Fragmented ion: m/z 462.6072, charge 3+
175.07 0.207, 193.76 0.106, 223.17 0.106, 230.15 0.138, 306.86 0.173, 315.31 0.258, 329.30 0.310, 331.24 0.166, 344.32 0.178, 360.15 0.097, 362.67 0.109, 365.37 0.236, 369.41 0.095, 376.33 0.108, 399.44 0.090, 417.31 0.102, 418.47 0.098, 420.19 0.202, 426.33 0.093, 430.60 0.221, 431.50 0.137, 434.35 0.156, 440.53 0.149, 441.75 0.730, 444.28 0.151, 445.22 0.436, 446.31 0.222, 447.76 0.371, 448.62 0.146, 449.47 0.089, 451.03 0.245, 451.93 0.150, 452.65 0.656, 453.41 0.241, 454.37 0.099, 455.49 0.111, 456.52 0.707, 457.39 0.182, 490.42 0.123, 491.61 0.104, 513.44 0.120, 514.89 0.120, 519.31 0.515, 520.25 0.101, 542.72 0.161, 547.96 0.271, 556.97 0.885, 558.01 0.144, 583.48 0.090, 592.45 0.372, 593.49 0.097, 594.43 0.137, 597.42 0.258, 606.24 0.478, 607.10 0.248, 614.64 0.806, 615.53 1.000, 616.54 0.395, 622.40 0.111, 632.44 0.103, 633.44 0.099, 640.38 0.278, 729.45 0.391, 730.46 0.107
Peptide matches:
* [TMT6plex]-RSPSPLGTSVR, probability 99%
Elemental formula: C56[13C]4H105N18[15N]O18
Explained intensity: 28%
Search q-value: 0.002
Source protein: Pleckstrin homology-like domain family B member 2 (PHLDB2, Q86SQ0)
Neutral mass: 1384.800 Da
Order not fixed by the main ion series: S2-S4, G7-T8
Interpreted peaks:
m/z 175.07: y1
m/z 193.76: b1++
m/z 329.30: b4++
m/z 365.37: y7++
m/z 434.35: b6++
m/z 445.22: a2 or y4-NH3
m/z 513.44: b8++
m/z 519.31: y5
m/z 520.25: y5 M+1
m/z 556.97: b9++
m/z 606.24: b10++
m/z 632.44: y6
m/z 640.38: b4-NH3
m/z 729.45: y7
m/z 730.46: y7 M+1

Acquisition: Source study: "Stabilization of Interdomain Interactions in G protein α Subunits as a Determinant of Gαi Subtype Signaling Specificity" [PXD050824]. The sample was prepared from Homo sapiens. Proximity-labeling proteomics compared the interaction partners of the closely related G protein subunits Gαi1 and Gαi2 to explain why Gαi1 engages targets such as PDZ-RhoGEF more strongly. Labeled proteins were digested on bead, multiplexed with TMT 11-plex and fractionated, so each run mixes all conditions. Enzyme: trypsin. The spectra come from Orbitrap Fusion, and fragmentation was by CID. The fragment scans are low resolution (about ±0.5 m/z).